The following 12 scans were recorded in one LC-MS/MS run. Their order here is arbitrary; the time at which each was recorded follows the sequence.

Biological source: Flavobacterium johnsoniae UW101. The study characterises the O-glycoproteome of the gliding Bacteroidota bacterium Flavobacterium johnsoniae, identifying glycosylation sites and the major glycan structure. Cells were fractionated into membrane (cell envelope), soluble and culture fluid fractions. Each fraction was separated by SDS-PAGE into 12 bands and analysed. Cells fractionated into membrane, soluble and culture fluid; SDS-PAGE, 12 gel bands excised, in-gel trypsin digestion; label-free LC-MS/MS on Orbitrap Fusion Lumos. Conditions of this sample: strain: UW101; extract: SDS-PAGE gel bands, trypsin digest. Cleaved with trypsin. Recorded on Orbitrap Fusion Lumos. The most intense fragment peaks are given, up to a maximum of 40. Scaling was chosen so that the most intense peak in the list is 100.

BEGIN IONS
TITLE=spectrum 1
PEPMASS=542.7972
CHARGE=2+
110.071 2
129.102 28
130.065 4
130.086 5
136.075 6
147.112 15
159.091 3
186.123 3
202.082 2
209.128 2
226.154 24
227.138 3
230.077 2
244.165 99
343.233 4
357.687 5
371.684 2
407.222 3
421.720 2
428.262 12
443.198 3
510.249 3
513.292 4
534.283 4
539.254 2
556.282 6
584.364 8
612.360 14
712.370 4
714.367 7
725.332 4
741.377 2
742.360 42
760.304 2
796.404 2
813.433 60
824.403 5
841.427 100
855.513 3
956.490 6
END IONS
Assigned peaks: {"147.112": "y1", "244.165": "y2", "343.233": "y3", "855.513": "y7", "428.262": "y7++", "230.077": "b2", "443.198": "b4", "556.282": "b5", "742.360": "b6", "371.684": "b6++", "841.427": "b7", "129.102": "y1-H2O", "130.086": "y1-NH3", "226.154": "y2-H2O", "227.138": "y2-NH3", "539.254": "b5-NH3", "725.332": "b6-NH3", "824.403": "b7-NH3", "202.082": "a2", "714.367": "a6", "813.433": "a7", "534.283": "parent-NH3++", "513.292": "internal-GRIW", "159.091": "imm W"}
Peptide call: NDGRIWVPK [secure]
Recorded at 27.5 min

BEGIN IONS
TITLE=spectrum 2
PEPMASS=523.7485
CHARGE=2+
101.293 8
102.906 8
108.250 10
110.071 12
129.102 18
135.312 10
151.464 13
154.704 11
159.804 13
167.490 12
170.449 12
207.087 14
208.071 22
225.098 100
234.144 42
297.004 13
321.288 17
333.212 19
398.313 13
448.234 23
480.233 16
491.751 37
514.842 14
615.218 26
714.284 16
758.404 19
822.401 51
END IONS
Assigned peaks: {"234.144": "y2", "333.212": "y3", "822.401": "y7", "480.233": "y8++", "225.098": "b2", "615.218": "b5", "714.284": "b6", "129.102": "y1-H2O", "758.404": "y7-CH4SO", "448.234": "y8-CH4SO++", "207.087": "b2-H2O", "491.751": "parent-CH4SO++", "110.071": "imm H"}
Peptide call: SHNEM(ox)VVSK [secure]
Recorded at 17.6 min

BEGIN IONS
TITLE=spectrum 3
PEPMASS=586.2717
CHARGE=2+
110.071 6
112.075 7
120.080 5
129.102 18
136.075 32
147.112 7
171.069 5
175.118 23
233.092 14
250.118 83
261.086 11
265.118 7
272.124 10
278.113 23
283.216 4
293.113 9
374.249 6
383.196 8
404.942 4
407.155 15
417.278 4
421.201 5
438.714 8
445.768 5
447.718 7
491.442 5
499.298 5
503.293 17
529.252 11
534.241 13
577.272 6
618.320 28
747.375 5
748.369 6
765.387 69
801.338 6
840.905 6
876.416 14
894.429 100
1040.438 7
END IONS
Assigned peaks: {"175.118": "y1", "374.249": "y3", "503.293": "y4", "618.320": "y5", "765.387": "y6", "383.196": "y6++", "894.429": "y7", "447.718": "y7++", "529.252": "y8++", "278.113": "b2", "407.155": "b3", "747.375": "y6-H2O", "748.369": "y6-NH3", "876.416": "y7-H2O", "438.714": "y7-H2O++", "261.086": "b2-NH3", "250.118": "a2", "577.272": "parent-H2O++", "265.118": "internal-YE-CO", "293.113": "internal-YE", "120.080": "imm F", "136.075": "imm Y"}
Peptide call: NYEFDEKAR [secure]
Recorded at 23.4 min

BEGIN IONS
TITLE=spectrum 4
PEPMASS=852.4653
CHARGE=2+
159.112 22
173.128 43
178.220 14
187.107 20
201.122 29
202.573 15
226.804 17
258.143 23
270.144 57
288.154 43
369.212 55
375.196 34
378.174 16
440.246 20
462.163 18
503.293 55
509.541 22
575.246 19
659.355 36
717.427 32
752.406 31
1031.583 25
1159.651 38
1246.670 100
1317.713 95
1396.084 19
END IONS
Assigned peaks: {"375.196": "y3", "503.293": "y4", "717.427": "y6", "1031.583": "y9", "1159.651": "y11", "1246.670": "y12", "1317.713": "y13", "659.355": "y13++", "752.406": "y15++", "201.122": "b2", "288.154": "b3", "270.144": "b3-H2O", "369.212": "b4-H2O", "440.246": "b5-H2O", "173.128": "a2", "159.112": "internal-SV-CO", "187.107": "internal-SV", "258.143": "internal-SVA"}
Peptide call: SLSVASGANSITLKNNK [secure]
Recorded at 29.0 min

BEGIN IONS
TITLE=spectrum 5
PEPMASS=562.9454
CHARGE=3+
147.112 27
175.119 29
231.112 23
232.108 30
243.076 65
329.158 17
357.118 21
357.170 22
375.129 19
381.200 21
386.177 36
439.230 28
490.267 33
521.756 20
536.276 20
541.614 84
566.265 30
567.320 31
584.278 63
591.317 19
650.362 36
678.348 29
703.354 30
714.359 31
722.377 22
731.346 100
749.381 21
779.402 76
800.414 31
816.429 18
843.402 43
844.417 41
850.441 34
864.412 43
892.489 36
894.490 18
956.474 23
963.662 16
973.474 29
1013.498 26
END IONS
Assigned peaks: {"175.119": "y1", "439.230": "y3", "567.320": "y4", "714.359": "y5", "843.402": "y6", "956.474": "y7", "329.158": "b3", "386.177": "b4", "584.278": "b6", "731.346": "b7", "973.474": "b9", "650.362": "y5-CH4SO", "779.402": "y6-CH4SO", "892.489": "y7-CH4SO", "566.265": "b6-H2O", "357.170": "b7-H2O++", "703.354": "a7", "541.614": "parent-CH4SO+++"}
Peptide call: RGDGPTFLEM(ox)KTYR [secure]
Recorded at 26.3 min

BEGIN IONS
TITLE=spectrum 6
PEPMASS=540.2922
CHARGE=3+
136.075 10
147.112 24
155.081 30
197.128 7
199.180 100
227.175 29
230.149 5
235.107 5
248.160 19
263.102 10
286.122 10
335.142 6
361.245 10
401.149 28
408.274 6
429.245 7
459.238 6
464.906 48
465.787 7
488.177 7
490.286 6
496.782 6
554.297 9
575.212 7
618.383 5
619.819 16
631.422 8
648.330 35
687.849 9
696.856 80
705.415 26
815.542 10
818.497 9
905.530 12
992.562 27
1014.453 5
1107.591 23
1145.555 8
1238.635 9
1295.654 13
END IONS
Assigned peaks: {"147.112": "y1", "248.160": "y2", "361.245": "y3", "490.286": "y4", "618.383": "y5", "705.415": "y6", "818.497": "y7", "905.530": "y8", "992.562": "y9", "496.782": "y9++", "1107.591": "y10", "554.297": "y10++", "1238.635": "y11", "619.819": "y11++", "1295.654": "y12", "648.330": "y12++", "696.856": "y13++", "464.906": "y13+++", "227.175": "b2", "230.149": "y2-H2O", "687.849": "y13-H2O++", "199.180": "a2", "155.081": "internal-PG", "286.122": "internal-PGM", "401.149": "internal-PGMD", "488.177": "internal-PGMDS", "575.212": "internal-PGMDSS"}
Peptide call: IIPGMDSSLSKELTK [secure]
Recorded at 36.7 min

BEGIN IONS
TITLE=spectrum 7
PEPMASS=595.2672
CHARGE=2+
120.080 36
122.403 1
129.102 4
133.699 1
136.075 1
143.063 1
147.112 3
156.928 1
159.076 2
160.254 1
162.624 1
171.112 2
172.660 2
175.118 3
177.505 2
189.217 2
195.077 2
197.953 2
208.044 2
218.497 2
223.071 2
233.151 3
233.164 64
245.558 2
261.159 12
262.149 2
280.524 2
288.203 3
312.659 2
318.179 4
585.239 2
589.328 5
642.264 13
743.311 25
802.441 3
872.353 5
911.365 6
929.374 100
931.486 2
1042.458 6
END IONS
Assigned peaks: {"175.118": "y1", "262.149": "y2", "585.239": "y4", "642.264": "y5", "743.311": "y6", "872.353": "y7", "929.374": "y8", "1042.458": "y9", "261.159": "b2", "318.179": "b3", "911.365": "y8-H2O", "233.164": "a2", "159.076": "internal-TG", "171.112": "internal-IG", "120.080": "imm F", "136.075": "imm Y"}
Peptide call: FIGETGYC(cam)SR [secure]
Recorded at 28.5 min

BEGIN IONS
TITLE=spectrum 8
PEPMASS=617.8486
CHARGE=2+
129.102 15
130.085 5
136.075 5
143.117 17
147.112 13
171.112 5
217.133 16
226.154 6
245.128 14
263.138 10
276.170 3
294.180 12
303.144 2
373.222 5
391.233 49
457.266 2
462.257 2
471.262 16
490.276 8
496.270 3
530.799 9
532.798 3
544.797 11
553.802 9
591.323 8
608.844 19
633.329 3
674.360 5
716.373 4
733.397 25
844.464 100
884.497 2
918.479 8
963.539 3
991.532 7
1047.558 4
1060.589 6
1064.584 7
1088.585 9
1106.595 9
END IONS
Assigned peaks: {"147.112": "y1", "294.180": "y2", "391.233": "y3", "1064.584": "y8", "532.798": "y8++", "171.112": "b2", "490.276": "b4", "716.373": "b6", "844.464": "b7", "471.262": "b8++", "1088.585": "b9", "544.797": "b9++", "129.102": "y1-H2O", "130.085": "y1-NH3", "276.170": "y2-H2O", "373.222": "y3-H2O", "884.497": "y7-NH3", "1047.558": "y8-NH3", "462.257": "b8-H2O++", "143.117": "a2", "1060.589": "a9", "608.844": "parent-H2O++", "217.133": "internal-PF-CO", "226.154": "internal-PK", "245.128": "internal-PF", "136.075": "imm Y"}
Peptide call: GIYREPKPFK [secure]
Recorded at 24.0 min

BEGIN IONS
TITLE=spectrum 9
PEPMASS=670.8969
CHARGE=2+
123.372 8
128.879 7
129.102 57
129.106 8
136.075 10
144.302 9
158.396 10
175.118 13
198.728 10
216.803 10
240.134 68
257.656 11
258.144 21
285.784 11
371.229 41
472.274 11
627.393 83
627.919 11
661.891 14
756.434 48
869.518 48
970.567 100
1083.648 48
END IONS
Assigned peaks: {"175.118": "y1", "627.393": "y5", "756.434": "y6", "869.518": "y7", "970.567": "y8", "1083.648": "y9", "258.144": "b2", "371.229": "b3", "472.274": "b4", "240.134": "b2-H2O", "661.891": "parent-H2O++"}
Peptide call: EKITIEPVQKR [secure]
Recorded at 23.2 min

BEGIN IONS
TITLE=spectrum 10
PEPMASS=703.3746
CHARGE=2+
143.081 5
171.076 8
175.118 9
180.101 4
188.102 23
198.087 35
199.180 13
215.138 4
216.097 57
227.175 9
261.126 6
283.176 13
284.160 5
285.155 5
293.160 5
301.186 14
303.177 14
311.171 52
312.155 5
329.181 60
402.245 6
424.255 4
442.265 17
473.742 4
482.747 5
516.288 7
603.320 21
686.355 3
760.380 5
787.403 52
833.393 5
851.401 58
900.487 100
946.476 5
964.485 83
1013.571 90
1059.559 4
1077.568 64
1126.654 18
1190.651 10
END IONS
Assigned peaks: {"175.118": "y1", "303.177": "y3", "402.245": "y4", "516.288": "y5", "603.320": "y6", "851.401": "y8", "964.485": "y9", "482.747": "y9++", "1077.568": "y10", "1190.651": "y11", "216.097": "b2", "329.181": "b3", "442.265": "b4", "293.160": "y6-H2O++", "686.355": "y7-H2O", "787.403": "y8-CH4SO", "833.393": "y8-H2O", "900.487": "y9-CH4SO", "946.476": "y9-H2O", "473.742": "y9-H2O++", "1013.571": "y10-CH4SO", "1059.559": "y10-H2O", "1126.654": "y11-CH4SO", "198.087": "b2-H2O", "311.171": "b3-H2O", "312.155": "b3-NH3", "424.255": "b4-H2O", "188.102": "a2", "301.186": "a3", "199.180": "internal-II-CO", "215.138": "internal-TI", "227.175": "internal-II", "261.126": "internal-IM(ox)"}
Peptide call: NTIIIM(ox)TSNVGAR [secure]
Recorded at 31.8 min

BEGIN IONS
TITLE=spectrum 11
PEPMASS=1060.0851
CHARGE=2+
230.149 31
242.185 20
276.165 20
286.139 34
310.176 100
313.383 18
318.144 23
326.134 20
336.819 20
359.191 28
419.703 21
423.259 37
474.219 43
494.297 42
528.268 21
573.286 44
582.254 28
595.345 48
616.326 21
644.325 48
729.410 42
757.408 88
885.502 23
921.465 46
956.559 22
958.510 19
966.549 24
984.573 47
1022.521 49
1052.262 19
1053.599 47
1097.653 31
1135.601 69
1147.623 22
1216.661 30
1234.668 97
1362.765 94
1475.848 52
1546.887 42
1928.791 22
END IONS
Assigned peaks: {"310.176": "y2", "423.259": "y3", "494.297": "y4", "595.345": "y5", "921.465": "y7", "1022.521": "y8", "1135.601": "y9", "1234.668": "y10", "1362.765": "y11", "1475.848": "y12", "1546.887": "y13", "230.149": "b2", "359.191": "b3", "474.219": "b4", "573.286": "b5", "644.325": "b6", "757.408": "b7", "885.502": "b8", "984.573": "b9", "1097.653": "b10", "1216.661": "y10-H2O", "616.326": "a6", "729.410": "a7", "242.185": "internal-LK", "286.139": "internal-DVA"}
Peptide call: TKEDVALKVITYYTALYK [secure]
Recorded at 45.1 min

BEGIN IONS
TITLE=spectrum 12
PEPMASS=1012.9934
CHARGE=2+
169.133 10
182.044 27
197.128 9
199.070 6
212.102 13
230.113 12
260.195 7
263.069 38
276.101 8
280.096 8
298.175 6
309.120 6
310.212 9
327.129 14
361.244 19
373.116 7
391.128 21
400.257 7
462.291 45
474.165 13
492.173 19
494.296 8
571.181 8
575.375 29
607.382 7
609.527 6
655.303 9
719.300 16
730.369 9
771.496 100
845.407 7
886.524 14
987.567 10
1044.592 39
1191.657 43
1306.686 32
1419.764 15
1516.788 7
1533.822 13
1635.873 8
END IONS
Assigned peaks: {"260.195": "y2", "361.244": "y3", "462.291": "y4", "575.375": "y5", "771.496": "y7", "886.524": "y8", "987.567": "y9", "1044.592": "y10", "1191.657": "y11", "1306.686": "y12", "1419.764": "y13", "1533.822": "y14", "263.069": "b2", "391.128": "b3", "492.173": "b4", "719.300": "b6", "1516.788": "y14-NH3", "199.070": "b2-CH4SO", "327.129": "b3-CH4SO", "373.116": "b3-H2O", "474.165": "b4-H2O", "655.303": "b6-CH4SO", "169.133": "internal-PV-CO", "197.128": "internal-PV", "212.102": "internal-QT-H2O", "230.113": "internal-QT", "276.101": "internal-M(ox)Q", "310.212": "internal-PVI"}
Peptide call: DM(ox)QTNLDFGTDPVITTLK [secure]
Recorded at 47.5 min